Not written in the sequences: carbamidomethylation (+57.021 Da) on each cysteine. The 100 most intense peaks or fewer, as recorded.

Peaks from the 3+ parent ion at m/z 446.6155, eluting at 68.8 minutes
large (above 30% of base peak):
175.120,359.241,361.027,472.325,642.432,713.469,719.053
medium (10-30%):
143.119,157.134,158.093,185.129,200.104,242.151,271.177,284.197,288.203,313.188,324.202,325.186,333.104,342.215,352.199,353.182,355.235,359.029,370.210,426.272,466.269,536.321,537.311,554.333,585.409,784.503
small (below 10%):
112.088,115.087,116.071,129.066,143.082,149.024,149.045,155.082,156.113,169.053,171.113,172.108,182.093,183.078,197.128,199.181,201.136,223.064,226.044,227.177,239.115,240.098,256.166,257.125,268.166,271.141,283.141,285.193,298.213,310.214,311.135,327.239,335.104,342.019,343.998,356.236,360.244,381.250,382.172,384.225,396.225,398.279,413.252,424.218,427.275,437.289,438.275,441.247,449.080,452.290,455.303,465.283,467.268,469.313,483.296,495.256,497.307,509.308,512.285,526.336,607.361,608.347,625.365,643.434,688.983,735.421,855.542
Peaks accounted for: 472.33 (y4), 642.43 (y6), 359.24 (y3), 175.12 (y1), 713.47 (y7), 143.12 (GI-CO internal), 185.13 (LA internal), 242.15 (AGI internal), 353.18 (b4-NH3), 585.41 (y5), 200.10 (b2), 342.22 (y3-NH3), 271.18 (y2-NH3), 313.19 (AAGL internal), 355.24 (AGIL internal), 157.13 (LA-CO internal), 466.27 (b5-NH3), 784.50 (y8), 554.33 (b6), 284.20 (GIL internal), 288.20 (y2), 158.09 (y1-NH3), 370.21 (b4), 536.32 (b6-H2O), 352.20 (b4-H2O), 257.13 (b3), 115.09 (AA-CO internal), 625.37 (b7), 143.08 (AA internal), 607.36 (b7-H2O), 455.30 (y4-NH3), 171.11 (GI internal), 465.28 (b5-H2O), 199.18 (IL-CO internal), 483.30 (b5), 239.12 (b3-H2O), 183.08 (b2-NH3), 271.14 (AAAG internal), 526.34 (a6), 182.09 (b2-H2O), 735.42 (b9-H2O), 298.21 (ILA internal), 608.35 (b7-NH3), 643.43 (y6 isotope), 360.24 (y3 isotope), 227.18 (IL internal), 129.07 (AG internal), 855.54 (y9), 467.27 (b5-NH3 isotope), 256.17 (LAA internal), 112.09 (imm(R-NH3)), 172.11 (a2), 240.10 (b3-NH3), 356.24 (AGIL internal isotope)
Possible peptides: {"QAGILAAAGLIALR": "99%"}
Modifications: none
Formula: C60H108N18O16
Monoisotopic mass: 1336.8191 Da
Explained intensity: 70%
Backbone bonds with an ion: 12 of 13
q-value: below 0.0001
Observed mass: 1336.825 Da
Stretches of unproven order: Q1-A2

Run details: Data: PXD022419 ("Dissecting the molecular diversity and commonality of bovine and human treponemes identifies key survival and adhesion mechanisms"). The sample: material: cell pellet. Proteolysis was carried out with trypsin. Analysis was carried out on Q Exactive.